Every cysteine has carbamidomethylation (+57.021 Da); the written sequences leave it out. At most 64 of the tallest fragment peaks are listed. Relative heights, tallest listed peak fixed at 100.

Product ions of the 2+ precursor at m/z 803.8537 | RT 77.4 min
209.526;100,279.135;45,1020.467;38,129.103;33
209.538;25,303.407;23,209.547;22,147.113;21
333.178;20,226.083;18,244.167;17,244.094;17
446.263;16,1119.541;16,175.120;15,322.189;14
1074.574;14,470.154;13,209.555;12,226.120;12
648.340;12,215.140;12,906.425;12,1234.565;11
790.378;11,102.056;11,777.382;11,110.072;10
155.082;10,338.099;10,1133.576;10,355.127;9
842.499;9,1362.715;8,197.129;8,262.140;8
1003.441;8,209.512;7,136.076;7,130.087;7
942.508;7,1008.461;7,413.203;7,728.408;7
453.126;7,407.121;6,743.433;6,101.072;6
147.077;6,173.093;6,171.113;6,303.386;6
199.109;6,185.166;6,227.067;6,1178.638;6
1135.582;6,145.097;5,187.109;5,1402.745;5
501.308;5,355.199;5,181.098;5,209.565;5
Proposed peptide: ENEDVNEEW[Oxidation]LADK (fairly confident, 90%)
PTMs: oxidation on W9
Molecular formula: C67H99N17O29
Precursor error: +8.3 ppm
Explained intensity: 35%
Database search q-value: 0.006
Neutral mass: 1605.693 Da
Fragment assignments:
209.526;100 <none>,279.135;45 <none>,1020.467;38 <y8>,129.103;33 <y1-H2O>
209.538;25 <none>,303.407;23 <none>,209.547;22 <none>,147.113;21 <y1>
333.178;20 <y3>,226.083;18 <b2-H2O>,244.167;17 <none>,244.094;17 <b2>
446.263;16 <y4>,1119.541;16 <y9>,175.120;15 <none>,322.189;14 <none>
1074.574;14 <none>,470.154;13 <b4-H2O>,209.555;12 <none>,226.120;12 <none>
648.340;12 <y5>,215.140;12 <none>,906.425;12 <y7>,1234.565;11 <y10>
790.378;11 <none>,102.056;11 <a1>,777.382;11 <y6>,110.072;10 <none>
155.082;10 <none>,338.099;10 <none>,1133.576;10 <none>,355.127;9 <b3-H2O>
842.499;9 <none>,1362.715;8 <none>,197.129;8 <none>,262.140;8 <y2>
1003.441;8 <y8-NH3>,209.512;7 <none>,136.076;7 <none>,130.087;7 <y1-NH3>
942.508;7 <none>,1008.461;7 <none>,413.203;7 <none>,728.408;7 <none>
453.126;7 <none>,407.121;6 <none>,743.433;6 <none>,101.072;6 <none>
147.077;6 <none>,173.093;6 <none>,171.113;6 <none>,303.386;6 <none>
199.109;6 <none>,185.166;6 <none>,227.067;6 <b2-NH3>,1178.638;6 <none>
1135.582;6 <none>,145.097;5 <none>,187.109;5 <none>,1402.745;5 <none>
501.308;5 <none>,355.199;5 <none>,181.098;5 <none>,209.565;5 <none>

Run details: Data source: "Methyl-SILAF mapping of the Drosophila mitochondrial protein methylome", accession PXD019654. Source species: Drosophila melanogaster. Digestion of the proteins employed trypsin. Ions fragmented via HCD.